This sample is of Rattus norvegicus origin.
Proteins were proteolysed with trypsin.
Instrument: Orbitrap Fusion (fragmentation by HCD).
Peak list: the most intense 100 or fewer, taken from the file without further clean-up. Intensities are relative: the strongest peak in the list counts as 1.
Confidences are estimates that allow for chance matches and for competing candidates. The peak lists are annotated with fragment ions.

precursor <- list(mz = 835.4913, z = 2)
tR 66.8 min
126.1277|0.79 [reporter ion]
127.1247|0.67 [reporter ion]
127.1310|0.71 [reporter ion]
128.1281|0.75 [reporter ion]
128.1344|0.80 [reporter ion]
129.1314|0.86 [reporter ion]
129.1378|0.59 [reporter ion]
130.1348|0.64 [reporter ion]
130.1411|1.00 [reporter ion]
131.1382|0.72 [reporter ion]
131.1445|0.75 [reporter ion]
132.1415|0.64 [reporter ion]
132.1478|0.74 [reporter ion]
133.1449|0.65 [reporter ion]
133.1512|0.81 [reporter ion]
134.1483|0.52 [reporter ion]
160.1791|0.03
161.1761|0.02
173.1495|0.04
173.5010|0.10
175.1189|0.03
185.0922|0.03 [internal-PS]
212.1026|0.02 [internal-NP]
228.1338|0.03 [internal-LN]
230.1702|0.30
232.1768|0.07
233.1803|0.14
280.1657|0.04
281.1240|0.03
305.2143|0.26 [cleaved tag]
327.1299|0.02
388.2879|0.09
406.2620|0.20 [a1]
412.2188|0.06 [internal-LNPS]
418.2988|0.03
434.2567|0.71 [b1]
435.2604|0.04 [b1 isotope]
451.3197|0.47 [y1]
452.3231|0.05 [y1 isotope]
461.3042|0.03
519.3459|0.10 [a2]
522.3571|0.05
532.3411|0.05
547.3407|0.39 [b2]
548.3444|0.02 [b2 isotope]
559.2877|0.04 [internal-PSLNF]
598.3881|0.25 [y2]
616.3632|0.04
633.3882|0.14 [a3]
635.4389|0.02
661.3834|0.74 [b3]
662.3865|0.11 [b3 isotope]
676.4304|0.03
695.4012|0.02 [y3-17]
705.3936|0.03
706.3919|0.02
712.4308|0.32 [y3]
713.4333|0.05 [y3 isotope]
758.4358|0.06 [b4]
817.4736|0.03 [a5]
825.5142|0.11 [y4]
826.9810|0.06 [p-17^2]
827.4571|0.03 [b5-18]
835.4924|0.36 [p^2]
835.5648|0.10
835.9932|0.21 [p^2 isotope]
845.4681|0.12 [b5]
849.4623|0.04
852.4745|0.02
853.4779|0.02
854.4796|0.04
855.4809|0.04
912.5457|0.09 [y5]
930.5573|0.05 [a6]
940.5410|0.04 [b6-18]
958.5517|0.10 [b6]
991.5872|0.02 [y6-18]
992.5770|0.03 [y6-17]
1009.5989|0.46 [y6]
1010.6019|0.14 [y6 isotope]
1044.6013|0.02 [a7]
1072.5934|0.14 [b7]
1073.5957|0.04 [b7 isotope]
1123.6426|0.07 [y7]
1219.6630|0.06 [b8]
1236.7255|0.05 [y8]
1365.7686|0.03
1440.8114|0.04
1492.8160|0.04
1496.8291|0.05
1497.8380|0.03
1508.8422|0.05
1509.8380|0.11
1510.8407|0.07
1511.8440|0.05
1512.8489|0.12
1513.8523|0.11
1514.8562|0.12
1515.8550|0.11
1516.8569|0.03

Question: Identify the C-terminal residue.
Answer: That is lysine (K).

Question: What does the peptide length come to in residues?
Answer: 9 residues long.

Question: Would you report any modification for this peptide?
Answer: Yes, the peptide has a TMTpro tag on the N-terminus and a TMTpro tag on K9.

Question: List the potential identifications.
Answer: (+304.21)-ELNPSLNFK(+304.21) [99%]

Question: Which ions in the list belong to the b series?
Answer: b1, b2, b3, b4, b5, b6, b7 and b8.